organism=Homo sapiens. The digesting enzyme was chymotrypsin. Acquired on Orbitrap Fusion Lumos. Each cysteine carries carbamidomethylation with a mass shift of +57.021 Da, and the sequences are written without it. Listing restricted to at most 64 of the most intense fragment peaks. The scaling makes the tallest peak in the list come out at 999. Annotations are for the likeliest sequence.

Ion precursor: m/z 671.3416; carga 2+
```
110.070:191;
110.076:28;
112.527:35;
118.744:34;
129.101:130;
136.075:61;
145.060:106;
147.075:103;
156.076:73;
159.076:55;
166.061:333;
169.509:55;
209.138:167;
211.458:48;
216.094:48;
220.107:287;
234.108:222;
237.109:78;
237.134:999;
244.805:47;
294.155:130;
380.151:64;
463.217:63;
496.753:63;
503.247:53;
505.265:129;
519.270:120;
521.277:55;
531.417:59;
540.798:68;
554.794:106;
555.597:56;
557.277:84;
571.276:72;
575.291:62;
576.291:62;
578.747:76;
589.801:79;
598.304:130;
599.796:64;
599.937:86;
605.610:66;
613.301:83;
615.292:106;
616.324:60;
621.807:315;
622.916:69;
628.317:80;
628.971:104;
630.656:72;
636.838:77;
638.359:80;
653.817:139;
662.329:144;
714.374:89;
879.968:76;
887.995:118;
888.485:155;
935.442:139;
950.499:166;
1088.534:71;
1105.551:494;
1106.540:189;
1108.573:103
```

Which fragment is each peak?
147.075 y2 +GA; 234.108 y3 +S; 463.217 y6 +ASA; 935.442 y10; 1105.551 y12 +GL; 621.807 y13++ +H; 237.134 b2 +VH; 294.155 b3 +G; 950.499 b9; 519.270 b10++ +S; 1108.573 b11 +A; 554.794 b11++; 598.304 b12++ +S; 216.094 y3-H2O; 1088.534 y12-NH3; 613.301 y13-NH3++; 589.801 b12-NH3++; 209.138 a2; 662.329 prec-H2O++; 145.060 SG internal; 159.076 AS internal; 110.070 immonium H

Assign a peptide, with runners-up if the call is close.
VHGLSKEQASASGA (high)

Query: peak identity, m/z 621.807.
m/z: 621.807 | Ion: y13++ | Description: the last 13 residues (HGLSKEQASASGA), charge 2+

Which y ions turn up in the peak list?
y2, y3, y6, y10, y12 and y13.

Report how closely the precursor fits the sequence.
Theory gives m/z 671.3415; the error is then +0.2 ppm.

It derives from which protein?
Semenogelin-2 (SEMG2, Q02383), residues 168 to 181.